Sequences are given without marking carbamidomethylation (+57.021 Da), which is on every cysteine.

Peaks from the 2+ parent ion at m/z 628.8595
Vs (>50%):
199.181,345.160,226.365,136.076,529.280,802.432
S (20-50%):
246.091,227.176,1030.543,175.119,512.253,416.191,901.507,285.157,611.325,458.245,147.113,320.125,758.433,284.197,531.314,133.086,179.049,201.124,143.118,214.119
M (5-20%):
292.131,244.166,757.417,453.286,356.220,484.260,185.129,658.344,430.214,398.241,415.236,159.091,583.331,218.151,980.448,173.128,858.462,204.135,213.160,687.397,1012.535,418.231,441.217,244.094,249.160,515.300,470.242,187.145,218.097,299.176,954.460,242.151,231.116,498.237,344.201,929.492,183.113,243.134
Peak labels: y1 +K = 147.11, y2 +G = 204.14, y5 +DLV = 531.31, y7 +GV = 687.40, y7++ = 344.20, y8 +N(deam) = 802.43, y9 +V = 901.51, y10 +E = 1030.54, b2 +LI = 227.18, b3 +E = 356.22, y10-H2O = 1012.54, a2 = 199.18
Peptide: LIEVN(deam)GVDLVGK
How sure: very high
Modified residues: deamidation on N5
Precursor mass error: +1.7 ppm
Matched intensity: 25%
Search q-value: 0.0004
Protein: Partitioning defective 3 homolog (PARD3, Q8TEW0)
Protein positions: 511-522
Precursor neutral mass: 1255.704 Da
Order taken from the database: G6-V7, D8-V10

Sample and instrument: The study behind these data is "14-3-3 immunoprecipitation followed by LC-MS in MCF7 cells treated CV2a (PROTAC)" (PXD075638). Organism(s): Homo sapiens. Sample conditions: strain: MCF7; material: cells; extract: pan-14-3-3 immunoprecipitation. The proteins had been digested by trypsin. Precursors were fragmented using HCD; instrument: Orbitrap Exploris 480.